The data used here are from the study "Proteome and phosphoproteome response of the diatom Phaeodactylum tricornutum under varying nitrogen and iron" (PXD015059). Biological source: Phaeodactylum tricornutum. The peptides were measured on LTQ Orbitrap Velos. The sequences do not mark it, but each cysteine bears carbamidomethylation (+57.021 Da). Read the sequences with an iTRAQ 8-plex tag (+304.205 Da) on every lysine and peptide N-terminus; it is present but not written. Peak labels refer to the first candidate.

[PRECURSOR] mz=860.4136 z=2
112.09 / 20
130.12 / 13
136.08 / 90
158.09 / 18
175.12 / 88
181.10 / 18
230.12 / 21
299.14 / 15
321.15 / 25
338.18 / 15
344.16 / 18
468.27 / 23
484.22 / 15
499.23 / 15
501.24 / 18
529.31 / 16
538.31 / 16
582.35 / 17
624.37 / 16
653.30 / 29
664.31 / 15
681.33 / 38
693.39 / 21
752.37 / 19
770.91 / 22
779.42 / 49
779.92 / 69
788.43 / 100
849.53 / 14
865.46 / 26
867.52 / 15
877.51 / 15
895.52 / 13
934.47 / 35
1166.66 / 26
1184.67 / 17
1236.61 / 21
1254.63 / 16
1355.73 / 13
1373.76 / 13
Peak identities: 175.12 y_1 +R; 338.18 y_2 +Y; 501.24 y_3 +Y; 468.27 b_1 +Y; 624.37 b_2 +R; 158.09 y_1-NH3; 321.15 y_2-NH3; 484.22 y_3-NH3; 681.33 y_5-CH4SO; 752.37 y_6-CH4SO; 865.46 y_7-CH4SO; 693.39 b_3-H3PO4; 877.51 b_5-H3PO4; 112.09 immonium R-NH3; 136.08 immonium Y
First choice: YRS(+79.97)LAPM(+15.99)YYR
Certainty: 85%
Not ruled out: YRS(+79.97)LAP(+15.99)MYYR, 10%
Mods: phosphorylation on S3 and oxidation on M7
Chemical formula: C68[13C]7H115N19[15N]O22PS
Monoisotopic mass: 1718.8158 Da
Precursor error: -1.9 ppm
Explained intensity: 42%
Backbone bonds with an ion: 5 of 9
Residues whose order the peaks leave open: S3-M7